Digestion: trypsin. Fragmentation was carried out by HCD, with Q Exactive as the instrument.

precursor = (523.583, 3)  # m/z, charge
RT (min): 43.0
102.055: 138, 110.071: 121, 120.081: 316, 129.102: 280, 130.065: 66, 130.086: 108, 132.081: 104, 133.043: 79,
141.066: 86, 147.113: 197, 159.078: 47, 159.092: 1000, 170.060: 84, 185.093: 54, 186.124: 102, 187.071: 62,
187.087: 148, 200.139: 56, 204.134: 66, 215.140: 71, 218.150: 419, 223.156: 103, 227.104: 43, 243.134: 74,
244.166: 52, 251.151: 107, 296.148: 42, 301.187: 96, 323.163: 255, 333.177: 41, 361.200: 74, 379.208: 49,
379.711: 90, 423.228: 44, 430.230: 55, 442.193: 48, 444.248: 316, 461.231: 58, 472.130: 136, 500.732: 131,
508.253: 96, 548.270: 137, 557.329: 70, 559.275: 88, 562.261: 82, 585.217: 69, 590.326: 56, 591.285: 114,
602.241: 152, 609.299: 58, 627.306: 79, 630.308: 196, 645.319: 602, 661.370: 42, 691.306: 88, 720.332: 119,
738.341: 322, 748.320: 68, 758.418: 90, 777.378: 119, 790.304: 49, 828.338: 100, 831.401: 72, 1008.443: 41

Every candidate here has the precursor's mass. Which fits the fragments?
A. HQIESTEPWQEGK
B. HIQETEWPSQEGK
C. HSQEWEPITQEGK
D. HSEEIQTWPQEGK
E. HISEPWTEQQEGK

The answer is B.

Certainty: 99%
Matched peaks:
| m/z | ion |
|---|---|
| 102.055 | imm(E) |
| 110.071 | imm(H) |
| 129.102 | y1-H2O |
| 130.086 | y1-NH3 |
| 147.113 | y1 |
| 159.092 | imm(W) |
| 185.093 | internal-PS |
| 186.124 | y2-H2O |
| 187.071 | internal-EG |
| 204.134 | y2 |
| 223.156 | a2 |
| 251.151 | b2 |
| 296.148 | b5-H2O 2+ |
| 323.163 | y6 2+ |
| 333.177 | y3 |
| 361.200 | b3-H2O |
| 379.208 | b3 |
| 442.193 | internal-PSQE |
| 461.231 | y4 |
| 508.253 | b4 |
| 548.270 | y5 |
| 591.285 | b5-H2O |
| 609.299 | b5 |
| 627.306 | y6-H2O |
| 645.319 | y6 |
| 720.332 | b6-H2O |
| 738.341 | b6 |
| 831.401 | y7 |